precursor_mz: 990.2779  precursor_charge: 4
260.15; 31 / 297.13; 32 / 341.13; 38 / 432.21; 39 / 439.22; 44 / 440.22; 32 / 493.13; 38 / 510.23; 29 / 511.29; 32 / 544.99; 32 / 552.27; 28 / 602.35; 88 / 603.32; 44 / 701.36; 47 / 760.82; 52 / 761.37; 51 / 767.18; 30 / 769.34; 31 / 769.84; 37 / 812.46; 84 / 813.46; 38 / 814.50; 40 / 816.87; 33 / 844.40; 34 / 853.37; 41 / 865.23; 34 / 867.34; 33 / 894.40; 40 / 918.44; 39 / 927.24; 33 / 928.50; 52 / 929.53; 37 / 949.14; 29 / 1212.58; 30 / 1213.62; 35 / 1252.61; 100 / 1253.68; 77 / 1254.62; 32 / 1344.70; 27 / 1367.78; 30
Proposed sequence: QQGLTLLTESHNNTLATASQILEQNPNINIVNLDIK [60%]
Measured neutral mass: 3957.082 Da
Annotation:
260.15; 31 y2 / 297.13; 32 b3-NH3 / 341.13; 38 none / 432.21; 39 none / 439.22; 44 none / 440.22; 32 none / 493.13; 38 none / 510.23; 29 b5-H2O / 511.29; 32 none / 544.99; 32 none / 552.27; 28 none / 602.35; 88 y5 / 603.32; 44 y5+i / 701.36; 47 y6 / 760.82; 52 none / 761.37; 51 none / 767.18; 30 none / 769.34; 31 b14(2+) / 769.84; 37 none / 812.46; 84 y14(2+) / 813.46; 38 none / 814.50; 40 y7 / 816.87; 33 none / 844.40; 34 none / 853.37; 41 none / 865.23; 34 none / 867.34; 33 none / 894.40; 40 none / 918.44; 39 none / 927.24; 33 none / 928.50; 52 y8 / 929.53; 37 y8+i / 949.14; 29 none / 1212.58; 30 none / 1213.62; 35 none / 1252.61; 100 y11 / 1253.68; 77 y11+i / 1254.62; 32 none / 1344.70; 27 b25-H2O(2+) / 1367.78; 30 none

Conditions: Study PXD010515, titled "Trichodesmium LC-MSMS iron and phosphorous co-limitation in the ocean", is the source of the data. Organism: Trichodesmium erythraeum IMS101. The sample: strain: IMS101. Proteins were proteolysed with trypsin. Recorded on Orbitrap Fusion. Low-resolution MS/MS; allow 0.5 m/z on fragment masses.